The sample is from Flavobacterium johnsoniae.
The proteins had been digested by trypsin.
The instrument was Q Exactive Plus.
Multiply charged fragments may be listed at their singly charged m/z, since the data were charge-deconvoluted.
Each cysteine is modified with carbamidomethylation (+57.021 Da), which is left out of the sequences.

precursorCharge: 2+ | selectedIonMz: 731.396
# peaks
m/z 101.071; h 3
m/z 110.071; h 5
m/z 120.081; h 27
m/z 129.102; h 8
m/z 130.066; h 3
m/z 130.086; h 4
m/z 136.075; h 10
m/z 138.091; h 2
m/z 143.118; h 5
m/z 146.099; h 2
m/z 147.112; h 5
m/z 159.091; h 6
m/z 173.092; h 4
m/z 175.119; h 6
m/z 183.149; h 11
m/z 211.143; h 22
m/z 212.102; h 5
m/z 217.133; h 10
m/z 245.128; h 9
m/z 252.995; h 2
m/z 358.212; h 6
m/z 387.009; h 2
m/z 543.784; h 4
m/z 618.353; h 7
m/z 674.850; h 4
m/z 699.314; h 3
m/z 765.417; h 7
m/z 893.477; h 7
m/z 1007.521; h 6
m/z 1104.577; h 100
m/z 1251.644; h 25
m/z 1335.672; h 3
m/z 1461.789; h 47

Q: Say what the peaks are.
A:
immonium Q: 101.071
immonium F: 120.081
y1+: 175.119
a2+: 183.149
b2+: 211.143
int(PN): 212.102
int(PF-CO): 217.133
int(PF): 245.128
b3+: 358.212
y9-H2O++: 543.784
y5+: 618.353
y11++: 674.850
y6+: 765.417
y7+: 893.477
y8+: 1007.521
y9+: 1104.577
y10+: 1251.644

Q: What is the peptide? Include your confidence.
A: LPFPNQFTTQIR
Chance of being right: 0.99

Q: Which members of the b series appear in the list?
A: b2 and b3.

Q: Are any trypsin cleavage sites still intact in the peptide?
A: There are none.

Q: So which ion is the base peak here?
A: m/z 1104.577 is identified as y9+, representing the last 9 residues (PNQFTTQIR), charge 1+.